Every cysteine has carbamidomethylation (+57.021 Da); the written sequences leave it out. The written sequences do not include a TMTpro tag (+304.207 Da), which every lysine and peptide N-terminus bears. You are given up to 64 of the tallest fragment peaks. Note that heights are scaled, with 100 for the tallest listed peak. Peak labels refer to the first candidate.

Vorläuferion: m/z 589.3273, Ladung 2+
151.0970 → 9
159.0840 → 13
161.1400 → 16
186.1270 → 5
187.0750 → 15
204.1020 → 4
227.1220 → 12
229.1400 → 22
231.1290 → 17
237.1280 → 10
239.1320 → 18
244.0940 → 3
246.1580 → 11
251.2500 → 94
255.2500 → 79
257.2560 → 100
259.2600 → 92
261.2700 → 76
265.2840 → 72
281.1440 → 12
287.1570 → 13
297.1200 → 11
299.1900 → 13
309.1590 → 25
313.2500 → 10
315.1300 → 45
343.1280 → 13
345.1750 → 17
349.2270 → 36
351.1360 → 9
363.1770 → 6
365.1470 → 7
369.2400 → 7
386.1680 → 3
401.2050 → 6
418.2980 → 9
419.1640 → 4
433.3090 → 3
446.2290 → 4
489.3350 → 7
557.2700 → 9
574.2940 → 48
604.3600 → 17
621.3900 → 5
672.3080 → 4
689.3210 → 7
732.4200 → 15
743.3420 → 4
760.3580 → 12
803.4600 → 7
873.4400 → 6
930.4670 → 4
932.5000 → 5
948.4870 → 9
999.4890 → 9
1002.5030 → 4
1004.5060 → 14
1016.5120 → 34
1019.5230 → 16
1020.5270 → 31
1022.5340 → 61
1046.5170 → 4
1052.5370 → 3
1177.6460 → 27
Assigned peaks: y2 246.1580 | y5 574.2940 | y6 689.3210 | y7 760.3580 | b1 418.2980 | b2 489.3350 | b3 604.3600 | b4 732.4200 | b5 803.4600 | b6 932.5000 | y5-NH3 557.2700 | precursor 1177.6460
Ranked matches:
- LADQAEAR (prob. 0.80)
Measured neutral mass: 1176.640 Da

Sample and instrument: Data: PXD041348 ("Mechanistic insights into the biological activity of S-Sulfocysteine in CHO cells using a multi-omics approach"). In terms of species, the sample is from Cricetulus griseus. Recorded for this sample: run type: fraction series; strain: CHO-K1 GS; material: cells; extract: tryptic peptides, high pH reversed-phase fraction; fraction: fraction 1. The enzyme used for digestion was trypsin. Recorded on timsTOF Pro.